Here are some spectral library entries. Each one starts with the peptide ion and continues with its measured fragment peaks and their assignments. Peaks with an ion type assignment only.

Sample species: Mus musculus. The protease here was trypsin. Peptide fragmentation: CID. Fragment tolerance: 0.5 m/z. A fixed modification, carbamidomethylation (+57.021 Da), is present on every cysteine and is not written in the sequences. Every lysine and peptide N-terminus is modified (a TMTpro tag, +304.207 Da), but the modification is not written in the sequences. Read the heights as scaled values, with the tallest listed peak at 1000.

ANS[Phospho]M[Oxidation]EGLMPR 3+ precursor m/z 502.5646
- 272.21; 495 <y2>
- 403.24; 769 <y3>
- 418.35; 1000 <b5-H3PO4²⁺>
- 425.20; 138 <y7²⁺>
- 446.81; 740 <b6-H3PO4²⁺>
- 458.24; 414 <b5-H2O²⁺>
- 459.70; 199 <y8-H3PO4²⁺>
- 496.80; 297 <p-H2O³⁺>
- 516.39; 287 <y4>
- 552.38; 602 <b7²⁺>
- 617.81; 283 <b8²⁺>
- 702.33; 239 <y6>
- 990.53; 133 <b6>
Probability: 99%

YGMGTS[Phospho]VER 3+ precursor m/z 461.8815
- 336.28; 26 <y5²⁺>
- 355.85; 260 <y6-H2O²⁺>
- 357.28; 45 <b4²⁺>
- 364.82; 127 <y6²⁺>
- 403.27; 22 <y3>
- 456.01; 1000 <p-H2O³⁺>
- 468.34; 22 <b1>
- 491.92; 95 <b7-H3PO4²⁺>
- 525.27; 146 <b2>
- 526.28; 35 <b2+i>
- 570.20; 37 <y4>
- 656.28; 170 <b3>
- 657.23; 41 <b3+i>
- 728.22; 46 <y6>
Probability: 90%
Next best: YGMGT[Phospho]SVER (5%)

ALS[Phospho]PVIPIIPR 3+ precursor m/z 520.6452
- 272.15; 41 <y2>
- 298.34; 1000 <y5²⁺>
- 354.85; 212 <y6²⁺>
- 377.82; 89 <b5-H3PO4²⁺>
- 385.30; 102 <y3>
- 386.28; 20 <y3+i>
- 426.85; 611 <b5²⁺>
- 434.37; 422 <b6-H3PO4²⁺>
- 452.90; 28 <y8²⁺>
- 498.44; 67 <y4>
- 558.28; 19 <b3-H3PO4>
- 595.33; 950 <y5>
- 596.35; 286 <y5+i>
- 708.40; 76 <y6>
- 709.34; 22 <y6+i>
- 754.45; 73 <b5-H3PO4>
- 755.44; 22 <b5-H3PO4+i>
- 852.44; 283 <b5>
- 853.48; 75 <b5+i>
- 867.49; 77 <b6-H3PO4>
- 868.46; 30 <b6-H3PO4+i>
- 965.43; 214 <b6>
- 966.48; 79 <b6+i>
Probability: 99%